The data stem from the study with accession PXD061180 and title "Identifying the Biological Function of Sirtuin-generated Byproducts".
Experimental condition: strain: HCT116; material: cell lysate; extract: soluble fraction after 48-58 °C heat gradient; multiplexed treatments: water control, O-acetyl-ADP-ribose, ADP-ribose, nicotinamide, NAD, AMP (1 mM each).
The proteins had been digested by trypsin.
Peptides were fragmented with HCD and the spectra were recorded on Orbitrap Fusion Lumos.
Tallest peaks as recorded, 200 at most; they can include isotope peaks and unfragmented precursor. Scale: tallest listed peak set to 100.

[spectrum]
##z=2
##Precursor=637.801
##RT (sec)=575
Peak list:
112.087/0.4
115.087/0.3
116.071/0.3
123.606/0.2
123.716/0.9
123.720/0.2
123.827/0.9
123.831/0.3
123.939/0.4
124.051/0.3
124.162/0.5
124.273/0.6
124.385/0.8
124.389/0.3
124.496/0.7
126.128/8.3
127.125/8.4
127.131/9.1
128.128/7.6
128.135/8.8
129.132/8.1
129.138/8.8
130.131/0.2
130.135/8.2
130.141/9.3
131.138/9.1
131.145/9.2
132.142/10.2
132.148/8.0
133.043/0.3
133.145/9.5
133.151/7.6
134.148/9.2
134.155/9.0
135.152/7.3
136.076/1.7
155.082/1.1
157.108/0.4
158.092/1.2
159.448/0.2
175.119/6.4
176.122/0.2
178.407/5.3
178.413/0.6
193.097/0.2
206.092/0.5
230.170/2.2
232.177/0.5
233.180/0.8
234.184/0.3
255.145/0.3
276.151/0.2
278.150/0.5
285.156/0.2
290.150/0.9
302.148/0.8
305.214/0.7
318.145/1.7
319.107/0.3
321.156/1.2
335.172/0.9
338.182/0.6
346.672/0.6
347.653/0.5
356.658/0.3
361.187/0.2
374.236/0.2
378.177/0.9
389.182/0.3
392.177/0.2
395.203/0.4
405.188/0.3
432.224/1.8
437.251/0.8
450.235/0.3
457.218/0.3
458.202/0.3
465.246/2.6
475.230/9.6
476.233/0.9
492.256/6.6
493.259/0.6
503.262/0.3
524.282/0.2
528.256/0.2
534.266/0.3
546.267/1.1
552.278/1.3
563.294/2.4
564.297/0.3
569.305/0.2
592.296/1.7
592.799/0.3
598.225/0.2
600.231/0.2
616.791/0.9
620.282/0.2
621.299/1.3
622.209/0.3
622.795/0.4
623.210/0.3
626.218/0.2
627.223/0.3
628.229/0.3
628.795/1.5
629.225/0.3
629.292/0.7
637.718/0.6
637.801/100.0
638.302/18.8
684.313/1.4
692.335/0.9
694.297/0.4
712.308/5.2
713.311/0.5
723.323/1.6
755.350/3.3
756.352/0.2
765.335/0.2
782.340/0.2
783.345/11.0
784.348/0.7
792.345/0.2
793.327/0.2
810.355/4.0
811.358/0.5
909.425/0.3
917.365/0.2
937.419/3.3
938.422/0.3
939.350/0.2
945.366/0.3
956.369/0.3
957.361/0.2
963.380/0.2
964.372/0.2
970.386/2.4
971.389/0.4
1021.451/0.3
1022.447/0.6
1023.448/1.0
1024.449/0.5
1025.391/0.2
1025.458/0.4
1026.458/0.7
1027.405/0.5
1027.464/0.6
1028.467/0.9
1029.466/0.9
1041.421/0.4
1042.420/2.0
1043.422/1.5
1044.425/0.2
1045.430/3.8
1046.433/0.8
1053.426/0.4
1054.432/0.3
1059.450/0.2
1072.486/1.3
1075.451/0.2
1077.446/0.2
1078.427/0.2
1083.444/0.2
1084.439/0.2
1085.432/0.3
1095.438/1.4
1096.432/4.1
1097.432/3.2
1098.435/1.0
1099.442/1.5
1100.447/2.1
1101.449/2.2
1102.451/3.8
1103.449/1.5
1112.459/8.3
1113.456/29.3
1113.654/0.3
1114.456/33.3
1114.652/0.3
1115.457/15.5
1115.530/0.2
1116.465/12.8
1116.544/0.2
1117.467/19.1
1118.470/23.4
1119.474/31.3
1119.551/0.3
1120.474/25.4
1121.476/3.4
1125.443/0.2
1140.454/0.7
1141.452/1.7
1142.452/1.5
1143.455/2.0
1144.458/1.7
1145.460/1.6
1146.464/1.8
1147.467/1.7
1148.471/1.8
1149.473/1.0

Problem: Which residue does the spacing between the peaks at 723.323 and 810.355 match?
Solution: The spacing of 87.032 matches serine (S), whose residue mass is 87.032.

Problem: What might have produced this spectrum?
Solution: [TMTpro]-C[Carbamidomethyl]SC[Carbamidomethyl]APGYR, 99%

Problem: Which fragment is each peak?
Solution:
precursor(2+): 637.801
precursor(2+) M+1: 638.302
b4: 783.345
reporter ion: 132.142
y4-NH3: 475.230
reporter ion: 133.145
reporter ion: 130.141
reporter ion: 134.148
reporter ion: 131.145
reporter ion: 131.138
reporter ion: 127.131
reporter ion: 134.155
reporter ion: 129.138
reporter ion: 128.135
reporter ion: 127.125
reporter ion: 126.128
reporter ion: 130.135
reporter ion: 129.132
reporter ion: 132.148
reporter ion: 128.128
reporter ion: 133.151
reporter ion: 135.152
y4: 492.256
y1: 175.119
b3: 712.308
y7: 810.355
a4: 755.350
b6: 937.419
b1: 465.246
y5: 563.294
imm. Y: 136.076
int(PGY): 318.145
y6: 723.323
precursor-H2O(2+): 628.795
a3: 684.313
b2: 552.278
y2-NH3: 321.156
y1-NH3: 158.092
y5-NH3: 546.267
y4-NH3 M+1: 476.233
y3-NH3: 378.177
a1: 437.251
b4 M+1: 784.348
cleaved tag: 305.214
precursor-H2O(2+) M+1: 629.292
y4 M+1: 493.259
y2: 338.182
y7 M+1: 811.358
b3 M+1: 713.311
b3-H2O: 694.297
y1-H2O: 157.108
y3: 395.203
imm. R-NH3: 112.087
b6 M+1: 938.422
b2-H2O: 534.266
imm. C(cam): 133.043
y5 M+1: 564.297
int(SC[Carbamidomethyl]A): 319.107
int(APGY): 389.182
a6: 909.425
b4-H2O: 765.335
a2: 524.282
y7-H2O: 792.345
y7-NH3: 793.327
a4 M+1: 756.352
y1 M+1: 176.122
reporter ion: 130.131

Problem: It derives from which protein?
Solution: Latent-transforming growth factor beta-binding protein 4 (LTBP4, Q8N2S1), residues 860 to 867.

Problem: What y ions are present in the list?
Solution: y1, y2, y3, y4, y5, y6 and y7.

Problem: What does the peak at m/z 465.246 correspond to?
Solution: Peak m/z 465.246 -> b1: the first residue (C), charge 1+.